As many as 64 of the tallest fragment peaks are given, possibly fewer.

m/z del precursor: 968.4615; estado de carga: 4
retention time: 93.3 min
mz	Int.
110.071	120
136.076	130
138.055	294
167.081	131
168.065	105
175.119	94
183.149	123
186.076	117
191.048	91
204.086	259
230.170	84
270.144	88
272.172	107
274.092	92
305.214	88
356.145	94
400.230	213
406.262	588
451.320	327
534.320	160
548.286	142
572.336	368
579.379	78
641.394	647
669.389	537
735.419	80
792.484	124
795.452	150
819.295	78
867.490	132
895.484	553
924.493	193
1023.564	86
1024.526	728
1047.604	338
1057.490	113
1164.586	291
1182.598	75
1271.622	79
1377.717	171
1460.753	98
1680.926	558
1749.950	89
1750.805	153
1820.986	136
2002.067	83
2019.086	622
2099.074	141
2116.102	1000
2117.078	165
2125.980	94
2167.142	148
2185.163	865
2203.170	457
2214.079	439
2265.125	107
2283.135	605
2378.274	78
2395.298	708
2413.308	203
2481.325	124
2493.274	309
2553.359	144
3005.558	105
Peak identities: 110.07 (imm H), 175.12 (y1), 270.14 (internal PTA), 272.17 (y2), 305.21 (intact tag), 356.15 (internal PEE), 406.26 (b1), 572.34 (b3-H3PO4), 669.39 (b4-H3PO4), 735.42 (y14^2+), 792.48 (y7), 895.48 (b6-H3PO4), 1024.53 (b7-H3PO4), 1047.60 (y10), 1182.60 (b9-H3PO4), 1680.93 (y16), 1749.95 (y17-H3PO4), 1820.99 (y18-H3PO4), 2019.09 (y20-H3PO4), 2117.08 (y20), 2283.14 (y22-H3PO4), 2493.27 (y24-H3PO4)
Ranking:
1. (tmtpro)-TPS(ph)PPEEASPLPS(ph)PTAS(ph)PNHTLAPASPAPVRPR (prob. 85%)
2. (tmtpro)-TPS(ph)PPEEAS(ph)PLPSPTAS(ph)PNHTLAPASPAPVRPR (prob. 10%)
Same sequence; the site is what is uncertain.
Modifications: a TMTpro tag on the N-terminus, phosphorylation on S3, phosphorylation on S13 and phosphorylation on S17
Molecular formula: C154[13C]7H260N43[15N]2O59P3
Monoisotopic mass: 3869.8116 Da
Error: +1.4 ppm
Share of listed intensity explained: 41%
Measured neutral mass: 3869.817 Da

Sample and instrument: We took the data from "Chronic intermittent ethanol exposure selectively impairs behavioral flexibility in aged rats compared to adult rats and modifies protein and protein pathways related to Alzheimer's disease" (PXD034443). The analysed material came from Rattus norvegicus. The sample: material: hippocampus; time: young adult (8 weeks old at start); extract: phosphopeptide enrichment; tmt mix: ethanol gavage and water gavage rats; fraction: 3. Proteolysis: trypsin. Instrument of acquisition: Q Exactive HF.